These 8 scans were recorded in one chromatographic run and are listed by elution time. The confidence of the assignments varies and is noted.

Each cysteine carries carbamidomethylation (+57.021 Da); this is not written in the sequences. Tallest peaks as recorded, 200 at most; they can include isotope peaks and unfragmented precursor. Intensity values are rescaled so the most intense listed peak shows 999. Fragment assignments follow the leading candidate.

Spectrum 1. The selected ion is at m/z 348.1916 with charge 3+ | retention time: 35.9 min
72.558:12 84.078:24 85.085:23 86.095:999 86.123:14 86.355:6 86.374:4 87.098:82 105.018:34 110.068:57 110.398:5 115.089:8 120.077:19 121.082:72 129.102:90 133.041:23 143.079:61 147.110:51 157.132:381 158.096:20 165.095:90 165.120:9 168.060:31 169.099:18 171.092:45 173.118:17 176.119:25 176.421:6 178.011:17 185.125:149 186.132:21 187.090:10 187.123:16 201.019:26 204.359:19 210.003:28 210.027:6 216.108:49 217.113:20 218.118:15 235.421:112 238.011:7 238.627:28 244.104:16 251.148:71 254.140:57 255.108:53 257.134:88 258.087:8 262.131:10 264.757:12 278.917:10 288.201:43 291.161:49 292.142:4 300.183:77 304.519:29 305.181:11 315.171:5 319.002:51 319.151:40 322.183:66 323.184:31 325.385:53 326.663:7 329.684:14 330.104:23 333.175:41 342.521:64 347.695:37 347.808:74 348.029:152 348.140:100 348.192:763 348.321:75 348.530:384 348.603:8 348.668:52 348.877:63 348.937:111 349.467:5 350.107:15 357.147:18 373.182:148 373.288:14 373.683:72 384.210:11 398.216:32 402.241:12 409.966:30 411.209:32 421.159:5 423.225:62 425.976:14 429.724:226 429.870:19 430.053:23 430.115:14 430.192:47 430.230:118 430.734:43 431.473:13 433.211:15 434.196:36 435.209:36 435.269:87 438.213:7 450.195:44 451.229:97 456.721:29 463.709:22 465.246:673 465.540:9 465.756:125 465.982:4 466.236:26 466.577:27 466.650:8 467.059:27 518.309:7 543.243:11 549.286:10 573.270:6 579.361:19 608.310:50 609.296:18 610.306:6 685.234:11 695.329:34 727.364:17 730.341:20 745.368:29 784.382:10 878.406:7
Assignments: y1 +K (147.110), y3 +EG (333.175), y5 +FQ (608.310), y6 +H (745.368), y6^2 (373.182), y7^2 +I (429.724), y8^2 +A (465.246), b2 +LA (185.125), b4 +IH (435.269), y1-H2O (129.102), y6-H2O (727.364), y8-NH3^2 (456.721), b7-H2O^2 (411.209), a2 (157.132), p-NH3^3 (342.521), p^3 (348.192), int(IH) (251.148), int(AIH) (322.183), int(IHF) (398.216), imm(L/I) (86.095), imm(H) (110.068), int(AIH) M+1 (323.184), p^3 M+1 (348.530), y6^2 M+1 (373.683)
Plausible peptides:
- LAIHFQEGK - 70%
Neutral mass: 1041.553 Da

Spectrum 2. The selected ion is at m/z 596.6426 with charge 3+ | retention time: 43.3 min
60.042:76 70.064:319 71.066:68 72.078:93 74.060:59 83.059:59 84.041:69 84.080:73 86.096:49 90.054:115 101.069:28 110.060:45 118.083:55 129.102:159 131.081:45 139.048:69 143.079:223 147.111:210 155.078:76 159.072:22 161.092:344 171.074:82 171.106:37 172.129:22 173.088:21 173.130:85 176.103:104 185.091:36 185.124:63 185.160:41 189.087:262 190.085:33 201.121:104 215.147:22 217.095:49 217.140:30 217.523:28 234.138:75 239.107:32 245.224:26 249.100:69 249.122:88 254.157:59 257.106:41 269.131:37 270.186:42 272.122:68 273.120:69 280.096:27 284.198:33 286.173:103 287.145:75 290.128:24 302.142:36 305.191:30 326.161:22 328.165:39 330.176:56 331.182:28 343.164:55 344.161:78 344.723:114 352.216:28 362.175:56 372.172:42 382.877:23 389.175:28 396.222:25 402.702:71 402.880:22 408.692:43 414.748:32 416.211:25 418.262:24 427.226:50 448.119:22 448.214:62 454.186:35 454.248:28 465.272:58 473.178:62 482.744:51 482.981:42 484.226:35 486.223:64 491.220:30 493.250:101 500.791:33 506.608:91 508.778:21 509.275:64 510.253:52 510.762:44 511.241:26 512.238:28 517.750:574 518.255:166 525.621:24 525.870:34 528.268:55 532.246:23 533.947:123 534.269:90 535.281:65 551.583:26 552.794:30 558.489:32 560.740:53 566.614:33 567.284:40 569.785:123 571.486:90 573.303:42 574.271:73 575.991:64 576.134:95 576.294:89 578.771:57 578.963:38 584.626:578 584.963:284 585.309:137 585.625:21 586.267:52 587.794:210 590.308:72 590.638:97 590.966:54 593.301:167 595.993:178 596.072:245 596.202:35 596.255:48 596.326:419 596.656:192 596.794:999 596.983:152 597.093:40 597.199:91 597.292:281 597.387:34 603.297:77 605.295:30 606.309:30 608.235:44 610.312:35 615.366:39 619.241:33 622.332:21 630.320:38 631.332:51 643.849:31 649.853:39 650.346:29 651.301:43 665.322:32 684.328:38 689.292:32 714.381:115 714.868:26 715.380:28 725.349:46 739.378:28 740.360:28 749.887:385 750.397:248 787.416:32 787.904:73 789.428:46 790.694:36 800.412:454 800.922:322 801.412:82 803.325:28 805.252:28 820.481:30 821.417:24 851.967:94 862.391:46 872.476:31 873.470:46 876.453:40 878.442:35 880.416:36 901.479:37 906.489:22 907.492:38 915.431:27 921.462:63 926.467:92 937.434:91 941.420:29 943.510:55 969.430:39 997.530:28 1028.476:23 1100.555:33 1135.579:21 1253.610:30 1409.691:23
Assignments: y1 +K (147.111), y1^2 (74.060), y4 +ALS (418.262), y7 +EEL (789.428), y9 +AH (997.530), y11^2 +ST (593.301), y12^2 +L (649.853), y13^2 +E (714.381), y14^2 +A (749.887), y15^2 +T (800.412), b2 +ST (189.087), b3 +T (290.128), b6 +AEL (603.297), y1-H2O (129.102), y4-NH3^2 (201.121), y13-H2O (1409.691), b2-H2O (171.074), b3-H2O (272.122), b4-H2O (343.164), a2 (161.092), p-H2O^3 (590.638), int(EEL) (372.172), imm(K-NH3) (84.080), imm(L/I) (86.096)
Plausible peptides:
- STTAELSTAHEELALSK - 90%
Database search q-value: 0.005 | Neutral mass: 1786.906 Da

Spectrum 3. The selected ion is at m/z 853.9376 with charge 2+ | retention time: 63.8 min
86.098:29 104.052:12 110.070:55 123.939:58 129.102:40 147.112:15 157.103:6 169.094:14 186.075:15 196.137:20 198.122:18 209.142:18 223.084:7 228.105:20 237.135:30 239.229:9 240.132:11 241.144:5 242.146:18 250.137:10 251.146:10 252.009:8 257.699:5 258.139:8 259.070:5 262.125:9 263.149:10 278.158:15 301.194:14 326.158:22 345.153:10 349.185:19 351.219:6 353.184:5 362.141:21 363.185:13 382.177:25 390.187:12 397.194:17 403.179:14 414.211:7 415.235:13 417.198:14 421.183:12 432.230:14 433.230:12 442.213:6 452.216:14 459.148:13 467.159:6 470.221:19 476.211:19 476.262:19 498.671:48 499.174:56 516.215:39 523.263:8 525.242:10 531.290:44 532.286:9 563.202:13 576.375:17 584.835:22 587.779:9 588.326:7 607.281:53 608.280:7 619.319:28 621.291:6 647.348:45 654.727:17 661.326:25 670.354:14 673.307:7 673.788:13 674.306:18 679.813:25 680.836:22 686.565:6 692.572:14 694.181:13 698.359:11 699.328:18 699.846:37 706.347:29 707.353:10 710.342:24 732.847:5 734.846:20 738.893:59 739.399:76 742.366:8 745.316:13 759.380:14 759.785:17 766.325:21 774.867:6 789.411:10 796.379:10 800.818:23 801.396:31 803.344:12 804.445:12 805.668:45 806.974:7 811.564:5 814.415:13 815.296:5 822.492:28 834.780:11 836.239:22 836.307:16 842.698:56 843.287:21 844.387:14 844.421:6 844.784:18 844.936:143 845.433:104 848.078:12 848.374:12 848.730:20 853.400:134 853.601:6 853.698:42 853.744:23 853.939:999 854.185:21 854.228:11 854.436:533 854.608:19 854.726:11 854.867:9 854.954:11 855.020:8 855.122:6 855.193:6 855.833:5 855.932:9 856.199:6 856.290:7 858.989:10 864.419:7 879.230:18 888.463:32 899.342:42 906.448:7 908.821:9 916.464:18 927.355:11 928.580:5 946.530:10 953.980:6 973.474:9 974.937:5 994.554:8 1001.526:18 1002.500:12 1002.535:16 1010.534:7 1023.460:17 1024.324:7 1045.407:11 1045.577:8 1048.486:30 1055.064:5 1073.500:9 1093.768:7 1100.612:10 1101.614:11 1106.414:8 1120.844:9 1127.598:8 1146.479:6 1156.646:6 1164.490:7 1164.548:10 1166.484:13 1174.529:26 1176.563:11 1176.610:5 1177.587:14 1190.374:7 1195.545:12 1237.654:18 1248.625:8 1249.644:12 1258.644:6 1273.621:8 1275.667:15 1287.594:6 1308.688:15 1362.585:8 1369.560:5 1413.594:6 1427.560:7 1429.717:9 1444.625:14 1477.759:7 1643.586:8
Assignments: y1 +K (147.112), y2 +M (278.158), y4 +PG (432.230), y5 +V (531.290), y9 (1001.526), y10 +V (1100.612), y11 +H (1237.654), y11^2 (619.319), y12 +A (1308.688), y14^2 +PA (738.893), y15^2 +T (789.411), b5 (470.221), b6 +H (607.281), b7 +V (706.347), b11 (1176.563), b12 +V (1275.667), b14 +PG (1429.717), y1-H2O (129.102), y7-NH3 (742.366), b5-H2O (452.216), p-H2O^2 (844.936), p^2 (853.939), int(PAA) (240.132), int(PAAHV) (476.262), imm(L/I) (86.098), imm(M) (104.052), imm(H) (110.070), b6 M+1 (608.280), b7 M+1 (707.353), y14^2 M+1 (739.399), p-H2O^2 M+1 (845.433), p^2 M+1 (854.436), y9 M+1 (1002.535), y10 M+1 (1101.614)
Plausible peptides:
- ETPAAHVIELDVPGMK - 90%
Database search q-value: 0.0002 | Neutral mass: 1705.861 Da

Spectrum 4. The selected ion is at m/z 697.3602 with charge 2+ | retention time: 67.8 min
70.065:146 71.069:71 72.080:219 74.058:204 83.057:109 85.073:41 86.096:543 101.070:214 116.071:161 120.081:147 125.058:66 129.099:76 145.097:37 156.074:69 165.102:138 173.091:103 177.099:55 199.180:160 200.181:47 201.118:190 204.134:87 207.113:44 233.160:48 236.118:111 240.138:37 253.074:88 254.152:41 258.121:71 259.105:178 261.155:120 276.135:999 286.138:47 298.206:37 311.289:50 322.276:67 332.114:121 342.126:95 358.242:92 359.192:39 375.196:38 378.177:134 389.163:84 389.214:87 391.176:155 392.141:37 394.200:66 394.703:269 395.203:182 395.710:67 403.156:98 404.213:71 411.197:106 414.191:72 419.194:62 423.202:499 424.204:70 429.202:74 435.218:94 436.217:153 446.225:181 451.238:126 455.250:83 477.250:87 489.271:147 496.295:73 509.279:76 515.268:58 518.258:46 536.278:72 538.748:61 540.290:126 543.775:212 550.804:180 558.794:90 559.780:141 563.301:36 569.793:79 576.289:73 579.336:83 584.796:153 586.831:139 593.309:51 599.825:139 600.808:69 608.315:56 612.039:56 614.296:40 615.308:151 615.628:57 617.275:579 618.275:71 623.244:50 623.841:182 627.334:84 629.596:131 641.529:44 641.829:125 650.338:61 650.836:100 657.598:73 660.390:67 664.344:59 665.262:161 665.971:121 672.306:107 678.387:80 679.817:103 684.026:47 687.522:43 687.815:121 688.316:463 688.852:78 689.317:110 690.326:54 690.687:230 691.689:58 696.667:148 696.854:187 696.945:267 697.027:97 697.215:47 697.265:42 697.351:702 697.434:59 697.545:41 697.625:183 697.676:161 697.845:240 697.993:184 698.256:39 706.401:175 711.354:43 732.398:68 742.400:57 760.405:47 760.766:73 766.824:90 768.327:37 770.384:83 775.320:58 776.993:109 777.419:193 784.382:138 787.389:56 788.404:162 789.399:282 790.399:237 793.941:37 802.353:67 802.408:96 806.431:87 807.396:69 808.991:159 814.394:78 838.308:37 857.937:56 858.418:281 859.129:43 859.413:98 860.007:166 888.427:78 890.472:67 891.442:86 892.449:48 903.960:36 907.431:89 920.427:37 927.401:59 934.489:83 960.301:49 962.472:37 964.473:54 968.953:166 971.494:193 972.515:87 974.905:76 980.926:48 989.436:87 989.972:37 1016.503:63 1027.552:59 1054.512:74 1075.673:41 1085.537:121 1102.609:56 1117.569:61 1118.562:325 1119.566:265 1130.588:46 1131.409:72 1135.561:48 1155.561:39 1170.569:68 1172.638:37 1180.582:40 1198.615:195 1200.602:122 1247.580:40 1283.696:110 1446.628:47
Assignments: y3 +DEK (391.176), y5 +PE (617.275), y6 +A (688.316), y8 +GI (858.418), y9 +L (971.494), y10^2 +F (559.780), b2 +FQ (276.135), b3 +F (423.202), b4 +L (536.278), b5 +G (593.309), b6 +I (706.401), b7 +A (777.419), b10 +PED (1118.562), b11 +E (1247.580), y7-NH3 (784.382), y9-H2O^2 (477.250), y11-NH3^2 (615.308), b2-H2O (258.121), b2-NH3 (259.105), b5-NH3 (576.289), b7-NH3 (760.405), p-NH3^2 (688.852), p^2 (697.351), int(PED) (342.126), int(QFL) (389.214), imm(P) (70.065), imm(L/I) (86.096), imm(Q) (101.070), imm(F) (120.081), b3 M+1 (424.204), y5 M+1 (618.275), y6 M+1 (689.317), y6 M+2 (690.326), y8 M+1 (859.413), b10 M+1 (1119.566)
Plausible peptides:
- FQFLGIAPEDEK - 90%
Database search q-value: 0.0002 | Neutral mass: 1392.706 Da

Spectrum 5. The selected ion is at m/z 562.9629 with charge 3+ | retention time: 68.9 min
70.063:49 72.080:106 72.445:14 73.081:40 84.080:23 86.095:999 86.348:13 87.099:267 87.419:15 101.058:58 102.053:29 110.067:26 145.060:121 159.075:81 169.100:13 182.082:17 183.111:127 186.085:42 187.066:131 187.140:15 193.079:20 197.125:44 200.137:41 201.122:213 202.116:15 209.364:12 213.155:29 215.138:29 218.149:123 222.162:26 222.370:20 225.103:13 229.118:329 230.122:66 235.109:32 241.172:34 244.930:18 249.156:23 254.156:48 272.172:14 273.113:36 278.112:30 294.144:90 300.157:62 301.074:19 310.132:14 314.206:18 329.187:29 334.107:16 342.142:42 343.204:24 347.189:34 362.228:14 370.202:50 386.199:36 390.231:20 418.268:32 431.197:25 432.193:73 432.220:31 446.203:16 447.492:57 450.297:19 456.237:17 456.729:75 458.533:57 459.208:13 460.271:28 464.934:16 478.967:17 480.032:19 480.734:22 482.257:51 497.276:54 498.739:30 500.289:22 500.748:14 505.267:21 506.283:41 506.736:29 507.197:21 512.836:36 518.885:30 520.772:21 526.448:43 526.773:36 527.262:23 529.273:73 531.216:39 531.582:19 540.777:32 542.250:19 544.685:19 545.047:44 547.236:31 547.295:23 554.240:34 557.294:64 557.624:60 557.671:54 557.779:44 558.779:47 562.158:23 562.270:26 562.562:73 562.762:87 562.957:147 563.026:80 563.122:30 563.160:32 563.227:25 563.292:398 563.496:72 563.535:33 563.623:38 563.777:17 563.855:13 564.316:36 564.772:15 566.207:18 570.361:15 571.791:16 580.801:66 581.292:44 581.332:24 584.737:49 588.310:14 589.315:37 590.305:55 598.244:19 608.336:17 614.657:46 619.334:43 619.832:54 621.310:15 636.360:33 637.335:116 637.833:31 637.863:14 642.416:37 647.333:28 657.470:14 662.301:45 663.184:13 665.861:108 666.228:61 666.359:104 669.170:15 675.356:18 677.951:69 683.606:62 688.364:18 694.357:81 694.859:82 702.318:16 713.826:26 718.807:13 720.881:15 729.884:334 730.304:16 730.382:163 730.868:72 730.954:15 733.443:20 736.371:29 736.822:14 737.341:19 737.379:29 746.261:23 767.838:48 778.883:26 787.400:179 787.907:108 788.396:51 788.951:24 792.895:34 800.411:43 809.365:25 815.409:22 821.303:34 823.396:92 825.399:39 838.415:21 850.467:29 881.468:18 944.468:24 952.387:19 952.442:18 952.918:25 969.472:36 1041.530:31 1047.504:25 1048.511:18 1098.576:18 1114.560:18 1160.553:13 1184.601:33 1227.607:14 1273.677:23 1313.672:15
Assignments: y2 +AK (218.149), y3 +E (347.189), y4 +L (460.271), y5 +E (589.315), y6 +F (736.371), y8^2 +HS (480.734), y9 +S (1047.504), y10^2 +L (580.801), y11 +I (1273.677), y11^2 (637.335), y12^2 +G (665.861), y13^2 +G (694.357), y14^2 +A (729.884), y15^2 +D (787.400), b2 +LD (229.118), b3 +A (300.157), b11 (1098.576), b12 +E (1227.607), y2-H2O (200.137), y3-H2O (329.187), y10-H2O^2 (571.791), y12-NH3 (1313.672), y14-H2O^2 (720.881), y15-NH3^2 (778.883), b11-H2O^2 (540.777), a2 (201.122), p-NH3^3 (557.294), p^3 (562.957), int(AGG) (186.085), int(SF) (235.109), int(ILS) (314.206), imm(K-NH3) (84.080), imm(L/I) (86.095), b2 M+1 (230.122), p-NH3^3 M+1 (557.624), y11^2 M+1 (637.833), y12^2 M+1 (666.359), y13^2 M+1 (694.859), y14^2 M+1 (730.382), y15^2 M+1 (787.907), y9 M+1 (1048.511)
Plausible peptides:
- LDAGGILSHSFELEAK - 99%
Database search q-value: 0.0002 | Neutral mass: 1685.867 Da

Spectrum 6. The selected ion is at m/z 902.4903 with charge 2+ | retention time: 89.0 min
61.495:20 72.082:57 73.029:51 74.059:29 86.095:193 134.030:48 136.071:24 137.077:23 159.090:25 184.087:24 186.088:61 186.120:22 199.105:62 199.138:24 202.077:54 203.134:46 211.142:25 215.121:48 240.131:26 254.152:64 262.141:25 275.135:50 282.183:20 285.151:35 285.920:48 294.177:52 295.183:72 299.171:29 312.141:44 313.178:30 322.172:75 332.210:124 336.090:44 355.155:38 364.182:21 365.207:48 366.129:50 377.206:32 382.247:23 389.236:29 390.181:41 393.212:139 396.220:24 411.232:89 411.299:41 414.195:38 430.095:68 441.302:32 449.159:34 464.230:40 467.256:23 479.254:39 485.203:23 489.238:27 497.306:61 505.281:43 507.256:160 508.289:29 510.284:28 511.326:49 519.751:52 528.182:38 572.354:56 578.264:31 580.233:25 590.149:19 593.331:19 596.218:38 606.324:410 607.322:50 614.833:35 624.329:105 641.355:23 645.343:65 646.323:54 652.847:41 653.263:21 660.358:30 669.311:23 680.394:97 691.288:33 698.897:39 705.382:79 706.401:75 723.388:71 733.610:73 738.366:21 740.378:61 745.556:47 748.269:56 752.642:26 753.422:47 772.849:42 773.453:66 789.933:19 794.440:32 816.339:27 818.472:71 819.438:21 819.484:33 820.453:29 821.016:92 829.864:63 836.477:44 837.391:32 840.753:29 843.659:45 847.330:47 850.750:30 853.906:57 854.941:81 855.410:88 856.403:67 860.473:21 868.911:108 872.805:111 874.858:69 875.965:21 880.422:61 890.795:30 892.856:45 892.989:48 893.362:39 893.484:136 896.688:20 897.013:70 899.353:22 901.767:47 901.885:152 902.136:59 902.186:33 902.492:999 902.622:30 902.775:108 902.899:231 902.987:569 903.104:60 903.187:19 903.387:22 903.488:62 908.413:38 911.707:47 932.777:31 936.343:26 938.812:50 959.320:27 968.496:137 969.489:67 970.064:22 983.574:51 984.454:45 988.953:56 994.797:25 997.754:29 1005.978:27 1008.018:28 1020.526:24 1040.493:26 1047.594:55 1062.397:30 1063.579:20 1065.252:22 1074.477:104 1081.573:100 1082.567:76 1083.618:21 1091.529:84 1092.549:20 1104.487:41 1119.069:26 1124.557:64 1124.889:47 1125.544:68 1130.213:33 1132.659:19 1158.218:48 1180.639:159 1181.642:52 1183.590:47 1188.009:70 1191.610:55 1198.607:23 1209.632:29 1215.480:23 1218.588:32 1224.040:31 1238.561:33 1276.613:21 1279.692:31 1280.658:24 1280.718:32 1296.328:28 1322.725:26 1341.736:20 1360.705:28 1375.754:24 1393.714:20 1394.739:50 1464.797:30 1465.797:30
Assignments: y3 +TEK (377.206), y4 +S (464.230), y6 +YI (740.378), y7 +D (855.410), y8 +L (968.496), y9 +L (1081.573), y10 +V (1180.639), y11 +V (1279.692), y13 +AN (1464.797), b4 (411.232), b6 +NV (624.329), b7 +V (723.388), b8 +L (836.477), y7-H2O (837.391), y9-H2O (1063.579), y12-H2O (1375.754), b3-H2O (322.172), b4-H2O (393.212), b5-H2O (507.256), b6-H2O (606.324), b7-H2O (705.382), b8-H2O (818.472), b11-H2O (1209.632), b12-H2O (1322.725), a2 (199.105), p-H2O^2 (893.484), int(LAN) (299.171), int(YIS) (364.182), int(PLAN) (396.220), imm(V) (72.082), imm(T) (74.059), imm(L/I) (86.095), b6-H2O M+1 (607.322), y9 M+1 (1082.567), y10 M+1 (1181.642), y13 M+1 (1465.797)
Plausible peptides:
- EPLANVVLLDYISTEK - 90%
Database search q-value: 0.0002 | Neutral mass: 1802.966 Da

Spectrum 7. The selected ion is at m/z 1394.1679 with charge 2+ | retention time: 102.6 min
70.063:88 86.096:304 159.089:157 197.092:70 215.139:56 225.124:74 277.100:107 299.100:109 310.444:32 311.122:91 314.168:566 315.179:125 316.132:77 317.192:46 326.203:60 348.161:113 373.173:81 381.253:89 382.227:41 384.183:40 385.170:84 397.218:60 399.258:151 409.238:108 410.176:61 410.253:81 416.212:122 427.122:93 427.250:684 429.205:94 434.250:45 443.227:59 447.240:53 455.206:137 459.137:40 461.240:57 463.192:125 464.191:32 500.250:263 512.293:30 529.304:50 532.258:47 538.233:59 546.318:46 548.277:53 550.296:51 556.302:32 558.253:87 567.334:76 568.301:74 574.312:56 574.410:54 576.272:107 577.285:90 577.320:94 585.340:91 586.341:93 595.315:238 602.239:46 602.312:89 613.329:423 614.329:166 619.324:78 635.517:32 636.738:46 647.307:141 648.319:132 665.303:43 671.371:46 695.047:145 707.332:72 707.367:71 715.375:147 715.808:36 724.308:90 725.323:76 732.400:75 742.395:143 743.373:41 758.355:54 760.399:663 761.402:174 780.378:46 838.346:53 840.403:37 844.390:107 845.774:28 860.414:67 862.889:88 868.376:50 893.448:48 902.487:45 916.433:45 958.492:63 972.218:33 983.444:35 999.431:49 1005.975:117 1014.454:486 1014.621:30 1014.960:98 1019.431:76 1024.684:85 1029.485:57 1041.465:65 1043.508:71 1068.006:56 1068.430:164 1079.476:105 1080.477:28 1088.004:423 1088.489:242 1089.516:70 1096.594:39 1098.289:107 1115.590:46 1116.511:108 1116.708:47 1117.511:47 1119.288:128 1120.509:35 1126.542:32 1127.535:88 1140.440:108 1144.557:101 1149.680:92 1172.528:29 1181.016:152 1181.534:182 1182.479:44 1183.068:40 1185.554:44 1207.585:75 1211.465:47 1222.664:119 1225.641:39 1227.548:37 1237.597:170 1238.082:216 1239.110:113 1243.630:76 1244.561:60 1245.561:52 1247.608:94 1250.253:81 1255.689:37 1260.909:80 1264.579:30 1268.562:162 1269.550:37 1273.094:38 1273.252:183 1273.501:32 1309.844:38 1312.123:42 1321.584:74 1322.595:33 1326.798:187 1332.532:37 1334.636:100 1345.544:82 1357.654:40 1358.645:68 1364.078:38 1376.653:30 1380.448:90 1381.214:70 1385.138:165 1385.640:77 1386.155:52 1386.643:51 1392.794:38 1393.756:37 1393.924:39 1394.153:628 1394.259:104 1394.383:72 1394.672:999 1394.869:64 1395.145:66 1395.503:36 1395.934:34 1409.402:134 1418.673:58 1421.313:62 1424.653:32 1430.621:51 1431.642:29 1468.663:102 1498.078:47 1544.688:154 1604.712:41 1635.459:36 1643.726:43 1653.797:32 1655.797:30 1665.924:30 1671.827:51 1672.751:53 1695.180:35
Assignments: y2 +YE (311.122), y5 +PWI (707.332), y6 +H (844.390), y8 +NA (1029.485), y9 +S (1116.511), y10 +Q (1244.561), y11 +W (1430.621), y12 +N (1544.688), y13 +V (1643.726), y17^2 (1014.454), y18^2 +F (1088.004), y19^2 +W (1181.016), y20^2 +L (1237.597), y21^2 +A (1273.094), b3 +EIA (314.168), b4 +L (427.250), b5 +W (613.329), b6 +F (760.399), b9 +PEG (1043.508), b10 +T (1144.557), b11 +V (1243.630), b12 +N (1357.654), b14 +WQ (1671.827), b19^2 (1089.516), b21^2 +WI (1239.110), y10-NH3 (1227.548), y18-NH3^2 (1079.476), y19-NH3^2 (1172.528), y21-NH3^2 (1264.579), b2-H2O (225.124), b4-H2O (409.238), b5-H2O (595.315), b6-H2O (742.395), b10-H2O (1126.542), b14-H2O (1653.797), b22-NH3^2 (1312.123), a2 (215.139), a4 (399.258), a6 (732.400), p-H2O^2 (1385.138), p^2 (1394.153), int(PEGT) (385.170), int(PWI) (397.218), int(SNAH) (410.176), imm(P) (70.063), imm(L/I) (86.096), imm(W) (159.089), b5 M+1 (614.329), b6 M+1 (761.402), y17^2 M+1 (1014.960), y9 M+1 (1117.511), y10 M+1 (1245.561), p-H2O^2 M+1 (1385.640)
Plausible peptides:
- EIALWFPEGTVNWQSNAHPWIYE - 99%
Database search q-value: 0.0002 | Neutral mass: 2786.321 Da

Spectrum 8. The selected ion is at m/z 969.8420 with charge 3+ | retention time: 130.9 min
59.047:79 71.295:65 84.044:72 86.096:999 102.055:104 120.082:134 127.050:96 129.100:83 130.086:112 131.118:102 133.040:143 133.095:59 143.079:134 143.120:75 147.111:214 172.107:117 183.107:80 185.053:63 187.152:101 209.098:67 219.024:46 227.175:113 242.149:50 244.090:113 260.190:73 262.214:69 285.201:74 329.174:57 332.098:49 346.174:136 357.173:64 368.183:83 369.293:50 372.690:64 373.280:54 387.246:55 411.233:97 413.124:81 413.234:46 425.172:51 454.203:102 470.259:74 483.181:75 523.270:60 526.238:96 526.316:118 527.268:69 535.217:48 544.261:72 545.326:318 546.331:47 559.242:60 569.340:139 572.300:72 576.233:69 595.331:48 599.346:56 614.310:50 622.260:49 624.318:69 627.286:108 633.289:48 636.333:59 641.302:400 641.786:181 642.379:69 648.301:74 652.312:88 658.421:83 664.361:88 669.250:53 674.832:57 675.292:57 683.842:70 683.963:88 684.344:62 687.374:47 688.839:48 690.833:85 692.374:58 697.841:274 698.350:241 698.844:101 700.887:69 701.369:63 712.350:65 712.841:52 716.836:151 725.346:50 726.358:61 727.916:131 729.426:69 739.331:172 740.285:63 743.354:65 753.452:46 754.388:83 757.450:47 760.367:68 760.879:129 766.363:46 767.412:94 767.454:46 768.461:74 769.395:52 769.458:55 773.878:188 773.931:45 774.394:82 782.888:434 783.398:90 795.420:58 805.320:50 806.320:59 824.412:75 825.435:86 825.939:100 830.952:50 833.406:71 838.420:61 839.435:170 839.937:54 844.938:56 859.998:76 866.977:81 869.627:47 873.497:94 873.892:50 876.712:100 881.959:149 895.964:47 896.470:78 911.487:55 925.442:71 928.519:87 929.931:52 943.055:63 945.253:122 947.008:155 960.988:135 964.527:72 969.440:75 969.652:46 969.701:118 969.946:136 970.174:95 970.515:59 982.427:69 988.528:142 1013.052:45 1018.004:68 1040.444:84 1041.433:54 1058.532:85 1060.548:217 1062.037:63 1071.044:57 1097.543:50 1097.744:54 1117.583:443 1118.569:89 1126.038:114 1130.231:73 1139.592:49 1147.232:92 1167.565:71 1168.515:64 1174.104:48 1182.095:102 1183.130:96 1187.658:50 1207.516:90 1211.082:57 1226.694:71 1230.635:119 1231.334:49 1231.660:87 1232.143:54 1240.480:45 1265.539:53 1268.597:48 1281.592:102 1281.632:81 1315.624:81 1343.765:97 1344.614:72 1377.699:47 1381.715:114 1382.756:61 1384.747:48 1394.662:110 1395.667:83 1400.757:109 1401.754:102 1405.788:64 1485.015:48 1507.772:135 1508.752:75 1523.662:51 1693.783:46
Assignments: y1 +K (147.111), y3 +LL (373.280), y5 +GD (545.326), y6 +I (658.421), y8 +SQ (873.497), y9 +D (988.528), y10 +E (1117.583), y11 +L (1230.635), y12 +L (1343.765), y13 +G (1400.757), y13^2 (700.887), b10 (1040.444), b11 +Q (1168.515), b12 +L (1281.592), b12^2 (641.302), b13 +I (1394.662), b13^2 (697.841), b14 +L (1507.772), b14^2 (754.388), b15^2 +G (782.888), b16^2 +L (839.435), b17^2 +L (895.964), b19^2 +ED (1018.004), b22^2 +SQI (1182.095), y1-H2O (129.100), y1-NH3 (130.086), y7-H2O (768.461), y13-H2O (1382.756), y13-NH3^2 (692.374), b9-H2O^2 (454.203), b11-NH3^2 (576.233), b13-H2O^2 (688.839), b15-H2O^2 (773.878), b15-NH3^2 (774.394), int(LI) (227.175), int(QL) (242.149), int(DQLI) (470.259), imm(E-H2O) (84.044), imm(L/I) (86.096), imm(E) (102.055), y5 M+1 (546.331), y7-H2O M+1 (769.458), b16^2 M+1 (839.937), b17^2 M+1 (896.470), b13 M+1 (1395.667), y13 M+1 (1401.754)
Plausible peptides:
- ACGDTHLAVDQLILGLLEDSQIGDLLK - 90%
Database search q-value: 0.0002 | Neutral mass: 2906.504 Da

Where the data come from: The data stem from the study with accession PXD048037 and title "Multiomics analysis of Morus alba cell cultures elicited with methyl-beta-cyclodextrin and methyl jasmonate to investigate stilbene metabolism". Species sampled: Morus alba. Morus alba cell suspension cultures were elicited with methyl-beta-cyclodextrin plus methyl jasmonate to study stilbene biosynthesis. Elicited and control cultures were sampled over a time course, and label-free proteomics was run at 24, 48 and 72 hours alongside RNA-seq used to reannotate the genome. Experimental condition: material: suspension culture cells; extract: total protein, phenol extraction, tryptic digest. Proteolytic enzyme: trypsin. Instrument used: 6550 iFunnel Q-TOF LC/MS. Fragmentation used: CID.